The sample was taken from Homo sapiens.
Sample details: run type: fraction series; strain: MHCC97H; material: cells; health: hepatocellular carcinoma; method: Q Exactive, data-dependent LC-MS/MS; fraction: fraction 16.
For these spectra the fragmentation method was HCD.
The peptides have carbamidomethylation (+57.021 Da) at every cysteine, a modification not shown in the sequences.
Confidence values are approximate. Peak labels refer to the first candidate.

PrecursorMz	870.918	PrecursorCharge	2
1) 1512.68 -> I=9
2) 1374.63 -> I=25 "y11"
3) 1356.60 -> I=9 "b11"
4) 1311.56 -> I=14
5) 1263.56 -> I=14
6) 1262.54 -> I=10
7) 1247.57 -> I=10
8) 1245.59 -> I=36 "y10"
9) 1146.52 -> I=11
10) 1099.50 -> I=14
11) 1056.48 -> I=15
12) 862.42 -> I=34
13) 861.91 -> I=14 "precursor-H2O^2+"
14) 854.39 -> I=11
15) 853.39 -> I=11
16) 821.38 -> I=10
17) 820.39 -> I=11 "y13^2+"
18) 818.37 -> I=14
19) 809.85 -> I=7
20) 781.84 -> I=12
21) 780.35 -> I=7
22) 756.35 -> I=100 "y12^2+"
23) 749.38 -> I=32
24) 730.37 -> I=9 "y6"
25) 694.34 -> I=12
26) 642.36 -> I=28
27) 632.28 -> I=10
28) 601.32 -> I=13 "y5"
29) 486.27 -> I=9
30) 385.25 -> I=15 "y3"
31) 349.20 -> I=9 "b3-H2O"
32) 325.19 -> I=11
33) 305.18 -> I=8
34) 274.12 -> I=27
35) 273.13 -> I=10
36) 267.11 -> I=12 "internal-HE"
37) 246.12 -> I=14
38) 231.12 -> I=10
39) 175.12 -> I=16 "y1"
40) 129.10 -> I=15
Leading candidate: TKHECQNLESEPIR
How sure: firm, 99%
PTMs: only the fixed ones; Calculated monoisotopic mass: 1739.8261 Da; Explained intensity: 41%; Backbone bonds with an ion: 8 of 13; Protein match: Centromere protein F (CENPF, P49454); Protein positions: 1162-1175; Residues the ladder does not order: C5-L8, S10-E11, P12-I13